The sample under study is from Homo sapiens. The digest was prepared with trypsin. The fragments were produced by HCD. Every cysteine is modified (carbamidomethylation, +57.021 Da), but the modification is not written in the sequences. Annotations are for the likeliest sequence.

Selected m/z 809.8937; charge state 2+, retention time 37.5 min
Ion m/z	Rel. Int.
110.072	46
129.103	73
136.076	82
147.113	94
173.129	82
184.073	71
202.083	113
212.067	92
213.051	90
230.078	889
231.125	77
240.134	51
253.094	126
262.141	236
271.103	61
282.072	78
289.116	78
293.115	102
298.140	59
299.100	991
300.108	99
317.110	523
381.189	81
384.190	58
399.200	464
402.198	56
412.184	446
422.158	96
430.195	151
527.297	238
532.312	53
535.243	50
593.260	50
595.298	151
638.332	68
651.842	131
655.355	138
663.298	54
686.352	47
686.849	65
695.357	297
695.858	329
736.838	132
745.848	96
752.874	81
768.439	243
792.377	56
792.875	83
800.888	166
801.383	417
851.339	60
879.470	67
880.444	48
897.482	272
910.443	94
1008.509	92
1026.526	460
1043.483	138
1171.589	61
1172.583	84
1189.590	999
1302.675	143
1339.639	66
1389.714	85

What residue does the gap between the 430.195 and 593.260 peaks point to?
gap=163.065; residue=tyrosine (Y); residue mass=163.063

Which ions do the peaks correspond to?
imm. H (110.072) | y1-H2O+ (129.103) | imm. Y (136.076) | y1+ (147.113) | a2+ (202.083) | b2-H2O+ (212.067) | b2-NH3+ (213.051) | b2+ (230.078) | HD internal (253.094) | y2+ (262.141) | a3+ (289.116) | YE internal (293.115) | b3-H2O+ (299.100) | b3+ (317.110) | y3-H2O+ (381.189) | y3+ (399.200) | a4+ (402.198) | b4-H2O+ (412.184) | YEE internal (422.158) | b4+ (430.195) | y4+ (527.297) | IYEE internal (535.243) | b5+ (593.260) | y9++ (595.298) | y5-NH3+ (638.332) | y10++ (651.842) | y5+ (655.355) | y11-H2O++ (686.352) | y11-NH3++ (686.849) | y11++ (695.357) | y11++ isotope (695.858) | b12++ (736.838) | y12++ (752.874) | y6+ (768.439) | precursor-H2O++ (800.888) | precursor-NH3++ (801.383) | b7+ (851.339) | y7-H2O+ (879.470) | y7+ (897.482) | y8-H2O+ (1008.509) | y8+ (1026.526) | y9-H2O+ (1171.589) | y9-H2O+ isotope (1172.583) | y9+ (1189.590) | y10+ (1302.675) | b11-H2O+ (1339.639) | y11+ (1389.714)

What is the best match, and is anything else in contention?
NDSIYEELQKHDK
Conf.: 0.99

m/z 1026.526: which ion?
Identity of m/z 1026.526: y8+ - the last 8 residues (EELQKHDK), charge 1+.